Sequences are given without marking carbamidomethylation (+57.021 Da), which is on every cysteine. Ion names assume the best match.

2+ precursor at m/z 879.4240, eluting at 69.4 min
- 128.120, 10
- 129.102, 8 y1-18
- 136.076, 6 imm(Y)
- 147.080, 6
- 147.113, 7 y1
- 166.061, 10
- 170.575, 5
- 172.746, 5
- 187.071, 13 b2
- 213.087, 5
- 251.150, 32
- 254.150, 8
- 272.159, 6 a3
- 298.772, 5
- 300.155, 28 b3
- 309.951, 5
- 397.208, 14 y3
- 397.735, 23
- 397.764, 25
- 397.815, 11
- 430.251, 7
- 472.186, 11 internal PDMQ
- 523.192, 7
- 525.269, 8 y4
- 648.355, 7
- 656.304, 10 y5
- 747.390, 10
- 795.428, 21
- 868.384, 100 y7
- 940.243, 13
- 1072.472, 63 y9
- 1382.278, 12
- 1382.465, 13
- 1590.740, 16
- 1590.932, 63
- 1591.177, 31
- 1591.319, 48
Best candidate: EGIVSSLGFPDMQSYK, 0.99
Chemical formula: C78H120N18O26S | Calculated mass: 1756.8342 Da | Mass error: -0.4 ppm | Cleavages seen: 8 of 15 | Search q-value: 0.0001 | Protein match: Erythrocyte membrane protein, putative (A0A5K4F7L8) | Species: Schistosoma mansoni | Observed mass: 1756.833 Da

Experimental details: The sample comes from Schistosoma mansoni. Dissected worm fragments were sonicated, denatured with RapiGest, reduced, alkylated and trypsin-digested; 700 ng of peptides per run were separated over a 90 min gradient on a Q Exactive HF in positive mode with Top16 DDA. Sample conditions: material: esophageal fragment of adult worm; time: adult, 45 days after mouse infection. For digestion, trypsin was used. These spectra were measured on Q Exactive HF.